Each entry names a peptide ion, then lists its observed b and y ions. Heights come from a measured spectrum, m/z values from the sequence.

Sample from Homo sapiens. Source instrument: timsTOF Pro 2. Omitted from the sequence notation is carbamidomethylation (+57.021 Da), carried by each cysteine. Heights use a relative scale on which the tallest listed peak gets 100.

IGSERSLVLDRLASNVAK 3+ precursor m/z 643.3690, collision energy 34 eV
#1 218.1499	36 "y2"
#2 317.2183	16 "y3"
#3 372.2060	26 "b7++"
#4 387.1874	13 "b4"
#5 421.7402	31 "b8++"
#6 429.7614	50 "y8++"
#7 431.2613	21 "y4"
#8 518.2933	25 "y5"
#9 543.2885	8 "b5"
#10 543.8170	17 "y10++"
#11 589.3304	18 "y6"
#12 593.3511	21 "y11++"
#13 613.8462	29 "b11++"
#14 630.3206	19 "b6"
#15 649.8932	25 "y12++"
#16 670.3882	25 "b12++"
#17 693.4092	19 "y13++"
#18 702.4145	15 "y7"
#19 705.9068	16 "b13++"
#20 743.4046	25 "b7"
#21 749.4229	28 "b14++"
#22 771.4597	23 "y14++"
#23 806.4443	91 "b15++"
#24 842.4730	24 "b8"
#25 855.9785	100 "b16++"
#26 879.4971	15 "y16++"
#27 891.4971	79 "b17++"
#28 908.0078	22 "y17++"
#29 955.5571	24 "b9"
#30 973.5425	17 "y9"
#31 1070.5841	28 "b10"
#32 1086.6266	5 "y10"

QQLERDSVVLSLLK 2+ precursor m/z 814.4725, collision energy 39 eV
#1 460.3130	75 "y4"
#2 573.3970	53 "y5"
#3 655.3522	54 "b5"
#4 770.3792	42 "b6"
#5 858.5659	100 "y8"
#6 1055.5480	84 "b9"
#7 1168.6321	87 "b10"
#8 1255.6641	49 "b11"

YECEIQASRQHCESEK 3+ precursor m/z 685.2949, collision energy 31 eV
#1 293.1132	73 "b2"
#2 363.1874	68 "y3"
#3 453.1439	40 "b3"
#4 537.2433	62 "y8++"
#5 580.7593	100 "y9++"
#6 582.1865	40 "b4"
#7 616.2778	80 "y10++"
#8 652.2607	38 "y5"
#9 680.3071	62 "y11++"
#10 695.2705	51 "b5"
#11 736.8492	99 "y12++"
#12 801.3705	88 "y13++"
#13 881.3858	61 "y14++"
#14 945.9071	58 "y15++"